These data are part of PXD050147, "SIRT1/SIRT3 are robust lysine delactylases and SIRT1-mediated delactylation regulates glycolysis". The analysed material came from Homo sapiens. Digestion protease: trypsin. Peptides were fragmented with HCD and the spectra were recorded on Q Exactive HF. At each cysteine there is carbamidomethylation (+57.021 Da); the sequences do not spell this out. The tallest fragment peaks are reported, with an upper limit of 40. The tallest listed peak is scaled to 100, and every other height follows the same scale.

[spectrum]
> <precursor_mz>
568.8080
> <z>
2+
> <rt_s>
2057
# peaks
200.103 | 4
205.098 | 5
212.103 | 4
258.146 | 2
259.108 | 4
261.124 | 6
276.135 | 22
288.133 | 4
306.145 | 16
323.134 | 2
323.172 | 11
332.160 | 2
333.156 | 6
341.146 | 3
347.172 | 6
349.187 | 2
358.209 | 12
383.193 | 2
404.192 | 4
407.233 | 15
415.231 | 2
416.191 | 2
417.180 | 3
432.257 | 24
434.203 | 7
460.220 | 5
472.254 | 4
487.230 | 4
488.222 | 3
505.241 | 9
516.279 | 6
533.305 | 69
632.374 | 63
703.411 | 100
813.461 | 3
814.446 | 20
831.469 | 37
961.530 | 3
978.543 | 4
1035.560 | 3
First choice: TGFQAVTGK(+72.02)R, 90%
Theoretical neutral mass: 1135.5986 Da
Error: +2.5 ppm
Share of listed intensity explained: 90%
Backbone bonds with an ion: 7 of 9
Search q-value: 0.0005
Source protein: Eukaryotic translation initiation factor 2 subunit 2 (EIF2S2, P20042)
Residues: 316-325
Stretches of unproven order: G8-R10
Peak labels: int QA at 200.103 | int GF at 205.098 | int GK(+72.02) at 258.146 | int FQ at 276.135 | b3-H2O at 288.133 | b3 at 306.145 | int GFQ at 333.156 | int FQA at 347.172 | y2-NH3 at 358.209 | int GFQA at 404.192 | y7-H2O(2+) at 407.233 | y3-NH3 at 415.231 | b4-H2O at 416.191 | b4-NH3 at 417.180 | y3 at 432.257 | b4 at 434.203 | b5-H2O at 487.230 | b5 at 505.241 | y4-NH3 at 516.279 | y4 at 533.305 | y5 at 632.374 | y6 at 703.411 | y7-H2O at 813.461 | y7-NH3 at 814.446 | y7 at 831.469 | y8 at 978.543 | y9 at 1035.560